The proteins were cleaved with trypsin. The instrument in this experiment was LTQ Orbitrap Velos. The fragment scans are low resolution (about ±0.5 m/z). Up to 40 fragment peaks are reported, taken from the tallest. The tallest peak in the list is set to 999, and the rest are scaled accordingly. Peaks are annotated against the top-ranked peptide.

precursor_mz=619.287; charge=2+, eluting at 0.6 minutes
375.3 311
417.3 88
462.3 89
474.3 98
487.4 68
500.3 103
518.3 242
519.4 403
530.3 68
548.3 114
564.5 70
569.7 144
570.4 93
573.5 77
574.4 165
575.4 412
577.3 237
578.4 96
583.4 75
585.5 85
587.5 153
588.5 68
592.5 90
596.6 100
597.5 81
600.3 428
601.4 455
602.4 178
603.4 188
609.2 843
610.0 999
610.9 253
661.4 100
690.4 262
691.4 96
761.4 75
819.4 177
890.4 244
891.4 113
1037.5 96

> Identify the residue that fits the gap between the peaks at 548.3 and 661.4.
For a gap of 113.1, the match is leucine or isoleucine (L/I), with residue mass 113.1.

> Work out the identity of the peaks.
462.3,y4+
577.3,y5+
690.4,y6+
819.4,y7+
890.4,y8+
1037.5,y9+
519.4,y9++
569.7,y10++
548.3,b5+
661.4,b6+
530.3,b5-H2O+
610.0,p-H2O++
578.4,y5+ 13C
691.4,y6+ 13C

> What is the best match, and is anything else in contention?
1. VTM[Oxidation]AELDDATR	99%

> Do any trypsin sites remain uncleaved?
None were missed.